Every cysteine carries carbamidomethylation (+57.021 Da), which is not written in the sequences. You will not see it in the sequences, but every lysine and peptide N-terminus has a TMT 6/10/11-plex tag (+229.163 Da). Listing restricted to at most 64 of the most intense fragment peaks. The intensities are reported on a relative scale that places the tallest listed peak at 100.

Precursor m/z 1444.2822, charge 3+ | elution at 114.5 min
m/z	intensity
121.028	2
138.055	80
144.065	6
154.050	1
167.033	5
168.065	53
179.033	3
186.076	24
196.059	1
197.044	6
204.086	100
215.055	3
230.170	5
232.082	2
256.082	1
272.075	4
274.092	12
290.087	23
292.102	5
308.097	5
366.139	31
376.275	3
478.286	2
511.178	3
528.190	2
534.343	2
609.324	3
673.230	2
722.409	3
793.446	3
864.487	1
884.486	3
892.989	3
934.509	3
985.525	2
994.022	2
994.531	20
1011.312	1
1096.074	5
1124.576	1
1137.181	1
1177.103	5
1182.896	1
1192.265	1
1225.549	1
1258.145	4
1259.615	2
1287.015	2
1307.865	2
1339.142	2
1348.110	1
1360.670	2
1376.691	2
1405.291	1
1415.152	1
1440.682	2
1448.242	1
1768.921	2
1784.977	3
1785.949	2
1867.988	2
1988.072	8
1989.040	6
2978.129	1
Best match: TFMLAASWN[+2544.8730]GTK as its M+1 isotope (0.90)
Elemental formula: C172[13C]8H287N23[15N]2O93S
Calculated mass: 4328.8427 Da
Share of listed intensity explained: 81%
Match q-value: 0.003
Measured neutral mass: 4329.825 Da (M+1 peak)
Order not fixed by the main ion series: T1-F2, S7-N9, G10-T11
Annotated peaks: 376.28 is y1 +K | 534.34 is y3 +GT | 478.29 is b2 +TF | 609.32 is b3 +M | 722.41 is b4 +L | 793.45 is b5 +A | 864.49 is b6 +A | 138.06 is oxonium HexNAc fragment | 144.07 is oxonium HexNAc fragment | 168.07 is oxonium HexNAc-2H2O | 186.08 is oxonium HexNAc-H2O | 204.09 is oxonium HexNAc | 274.09 is oxonium NeuAc-H2O | 290.09 is oxonium NeuGc-H2O | 292.10 is oxonium NeuAc | 308.10 is oxonium NeuGc | 366.14 is oxonium HexHexNAc | 528.19 is oxonium Hex2HexNAc | 892.99 is Y0^2 | 994.53 is Y1^2 | 1096.07 is Y2^2 | 1177.10 is Y3^2 | 1339.14 is Y5^2 | 1784.98 is Y0 | 230.17 is whole tag

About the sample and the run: Source species: Bos taurus. Recorded for this sample: material: serum; time: 12-24 h after calving; mixed groups: retained placenta and physiologic puerperium samples plus pooled internal standard. Proteolysis: trypsin. Acquisition was done on Q Exactive.